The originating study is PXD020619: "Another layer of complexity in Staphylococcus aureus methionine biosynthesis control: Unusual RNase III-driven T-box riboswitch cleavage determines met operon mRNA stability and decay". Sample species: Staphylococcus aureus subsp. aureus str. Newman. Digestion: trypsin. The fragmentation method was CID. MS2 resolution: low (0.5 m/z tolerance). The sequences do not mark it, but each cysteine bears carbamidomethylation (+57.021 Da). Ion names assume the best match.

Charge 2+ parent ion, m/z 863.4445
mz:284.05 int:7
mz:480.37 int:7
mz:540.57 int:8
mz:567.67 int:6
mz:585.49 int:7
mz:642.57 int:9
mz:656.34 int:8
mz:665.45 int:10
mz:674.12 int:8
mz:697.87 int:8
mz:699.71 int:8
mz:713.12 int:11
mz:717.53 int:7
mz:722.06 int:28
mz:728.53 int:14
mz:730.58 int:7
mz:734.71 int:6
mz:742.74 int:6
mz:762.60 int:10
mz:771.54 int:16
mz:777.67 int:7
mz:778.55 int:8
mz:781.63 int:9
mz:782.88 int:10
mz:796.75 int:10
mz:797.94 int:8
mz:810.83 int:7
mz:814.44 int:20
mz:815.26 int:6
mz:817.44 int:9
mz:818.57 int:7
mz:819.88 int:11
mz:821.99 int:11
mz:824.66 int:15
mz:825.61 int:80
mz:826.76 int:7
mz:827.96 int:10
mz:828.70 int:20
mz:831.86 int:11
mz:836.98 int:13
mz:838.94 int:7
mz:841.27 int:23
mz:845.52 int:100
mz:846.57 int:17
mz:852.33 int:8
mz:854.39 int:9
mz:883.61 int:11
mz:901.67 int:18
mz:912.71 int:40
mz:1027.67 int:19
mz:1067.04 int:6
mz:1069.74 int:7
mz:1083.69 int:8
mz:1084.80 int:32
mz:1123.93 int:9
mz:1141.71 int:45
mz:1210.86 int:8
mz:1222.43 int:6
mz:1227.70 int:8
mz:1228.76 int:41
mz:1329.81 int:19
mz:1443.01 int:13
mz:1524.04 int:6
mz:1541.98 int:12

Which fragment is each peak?
b5-H2O 480.37, y5 540.57, b6-H2O 567.67, b6 585.49, b7 642.57, y14 2+ 665.45, b8 699.71, y15-H2O 2+ 713.12, y15 2+ 722.06, y7 728.53, y16-H2O 2+ 762.60, y16 2+ 771.54, y8 825.61, y8 iso1 826.76, b10-H2O 883.61, b10 901.67, y9 912.71, y10 1027.67, y11 1084.80, y12 1141.71, y13 1228.76, y14 1329.81, y15 or b16 1443.01, y16 or b17 1541.98

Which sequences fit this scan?
IAVLTSGGDSPGMNAAVR[+10.0083] (near certain, 99%)

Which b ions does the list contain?
b6, b7, b8 and b10.